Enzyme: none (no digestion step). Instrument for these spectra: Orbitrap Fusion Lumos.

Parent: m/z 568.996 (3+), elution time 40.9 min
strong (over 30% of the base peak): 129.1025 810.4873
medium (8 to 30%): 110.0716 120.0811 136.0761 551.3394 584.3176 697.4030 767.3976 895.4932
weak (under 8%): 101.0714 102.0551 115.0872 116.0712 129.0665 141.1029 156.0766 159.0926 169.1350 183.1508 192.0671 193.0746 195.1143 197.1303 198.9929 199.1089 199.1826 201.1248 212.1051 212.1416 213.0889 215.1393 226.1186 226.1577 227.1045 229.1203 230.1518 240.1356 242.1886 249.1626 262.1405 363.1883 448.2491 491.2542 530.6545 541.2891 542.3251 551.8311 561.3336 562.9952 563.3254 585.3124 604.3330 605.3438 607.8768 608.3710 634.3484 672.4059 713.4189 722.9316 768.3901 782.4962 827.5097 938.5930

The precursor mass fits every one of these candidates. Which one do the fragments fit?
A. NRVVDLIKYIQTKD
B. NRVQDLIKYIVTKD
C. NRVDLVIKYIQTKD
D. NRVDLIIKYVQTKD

Answer: A (NRVVDLIKYIQTKD). b and y ion matches: 13 for A, 2 for B, 11 for C and 4 for D.

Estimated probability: 0.99
Fragment matches:
262.1405 y_2 +KD
363.1883 y_3 +T
491.2542 y_4 +Q
604.3330 y_5 +I
767.3976 y_6 +Y
895.4932 y_7 +K
448.2491 y_7^2
561.3336 y_9^2 +LI
584.3176 b_5
697.4030 b_6 +L
810.4873 b_7 +I
938.5930 b_8 +K
607.8768 b_10^2 +YI
542.3251 b_9-H2O^2
713.4189 b_12-H2O^2
782.4962 a_7
562.9952 parent-H2O^3
563.3254 parent-NH3^3
101.0714 Q immonium
136.0761 Y immonium